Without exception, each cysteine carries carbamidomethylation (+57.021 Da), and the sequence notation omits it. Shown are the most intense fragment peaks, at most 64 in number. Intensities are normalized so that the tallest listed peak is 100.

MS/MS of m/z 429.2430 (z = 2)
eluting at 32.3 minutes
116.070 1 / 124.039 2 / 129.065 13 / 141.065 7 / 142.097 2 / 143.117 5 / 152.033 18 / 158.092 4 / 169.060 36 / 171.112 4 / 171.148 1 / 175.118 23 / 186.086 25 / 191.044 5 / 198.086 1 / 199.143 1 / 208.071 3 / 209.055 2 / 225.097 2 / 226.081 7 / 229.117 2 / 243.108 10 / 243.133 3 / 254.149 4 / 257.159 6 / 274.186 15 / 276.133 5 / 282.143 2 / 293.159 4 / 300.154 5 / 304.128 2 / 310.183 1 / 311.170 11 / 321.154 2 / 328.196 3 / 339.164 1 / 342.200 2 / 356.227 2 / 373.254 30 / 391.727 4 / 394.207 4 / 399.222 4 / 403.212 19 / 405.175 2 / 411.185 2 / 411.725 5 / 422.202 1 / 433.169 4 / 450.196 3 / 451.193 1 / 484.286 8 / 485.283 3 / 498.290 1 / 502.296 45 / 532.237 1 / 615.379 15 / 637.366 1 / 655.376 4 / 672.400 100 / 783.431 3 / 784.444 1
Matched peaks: 672.400 -> y6 | 502.296 -> y4 | 169.060 -> b2-NH3 | 373.254 -> y3 | 186.086 -> b2 | 175.118 -> y1 | 274.186 -> y2 | 615.379 -> y5 | 243.108 -> b3 | 484.286 -> y4-H2O | 226.081 -> b3-NH3 | 257.159 -> y2-NH3 | 300.154 -> int. GLE | 143.117 -> int. GL-CO | 391.727 -> y7-H2O++ | 158.092 -> a2 | 399.222 -> int. GLEV | 171.112 -> int. GL | 655.376 -> y6-NH3 | 783.431 -> y7-NH3 | 243.133 -> int. LE | 356.227 -> y3-NH3 | 282.143 -> int. GLE-H2O | 342.200 -> int. LEV | 229.117 -> int. EV | 225.097 -> b3-H2O | 339.164 -> b4-NH3 | 171.148 -> int. VV-CO | 199.143 -> int. VV
Call: GQGLEVVR
Est. probability: 99%
Formula: C36H64N12O12
Precursor mass error: -6.1 ppm
Cleavages seen: 6 of 7
Source protein: Coiled-coil domain-containing protein 34 (CCDC34, Q96HJ3)
Position in protein: 42-49
Protein's organism: Homo sapiens
Order taken from the database: G1-Q2

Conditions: Organism: Homo sapiens. Enzyme used for proteolysis: trypsin. The data were collected using HCD fragmentation.